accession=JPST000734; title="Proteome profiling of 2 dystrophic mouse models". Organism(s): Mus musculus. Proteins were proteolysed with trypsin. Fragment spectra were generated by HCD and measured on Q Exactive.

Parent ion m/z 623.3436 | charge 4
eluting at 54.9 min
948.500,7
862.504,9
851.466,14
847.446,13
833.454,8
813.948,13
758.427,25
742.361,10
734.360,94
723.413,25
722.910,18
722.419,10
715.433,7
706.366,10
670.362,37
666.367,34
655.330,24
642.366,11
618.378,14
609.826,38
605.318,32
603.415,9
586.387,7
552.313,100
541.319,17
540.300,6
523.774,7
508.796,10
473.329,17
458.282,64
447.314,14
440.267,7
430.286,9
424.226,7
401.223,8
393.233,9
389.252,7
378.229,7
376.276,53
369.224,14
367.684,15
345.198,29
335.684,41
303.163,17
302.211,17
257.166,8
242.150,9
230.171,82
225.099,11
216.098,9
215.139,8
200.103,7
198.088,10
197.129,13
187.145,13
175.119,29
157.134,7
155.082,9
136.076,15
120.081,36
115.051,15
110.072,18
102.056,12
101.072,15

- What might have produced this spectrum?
  (tmt)-DLM(ox)ELQALIDSHFEARK(tmt)
Posterior probability: 0.98
Lower-ranked matches: n/a

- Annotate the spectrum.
  101.07,imm Q
102.06,imm E
110.07,imm H
120.08,imm F
200.10,internal QA
225.10,internal SH
230.17,tag ion
242.15,internal LQ
302.21,y3++
345.20,b1
376.28,y1
430.29,a2
440.27,y5++
458.28,b2
508.80,y6++
541.32,b3-CH4SO
552.31,y7++
586.39,y3-NH3
603.42,y3
605.32,b3
609.83,y8++
666.37,y9++
670.36,b4-CH4SO
706.37,a4
715.43,y4-NH3
722.91,y10++
723.41,y10++ 13C
734.36,b4
758.43,y11++
813.95,y12-NH3++
847.45,b5
862.50,y5-NH3

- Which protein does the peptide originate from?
  Troponin T, fast skeletal muscle (Tnnt3, Q9QZ47), residues 81 to 97.

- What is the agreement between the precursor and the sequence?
  Calculation gives m/z 623.3411, hence an error of +4.0 ppm.

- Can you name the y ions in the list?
  y1, y3, y5, y6, y7, y8, y9, y10 and y11.

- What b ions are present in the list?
  b1, b2, b3, b4 and b5.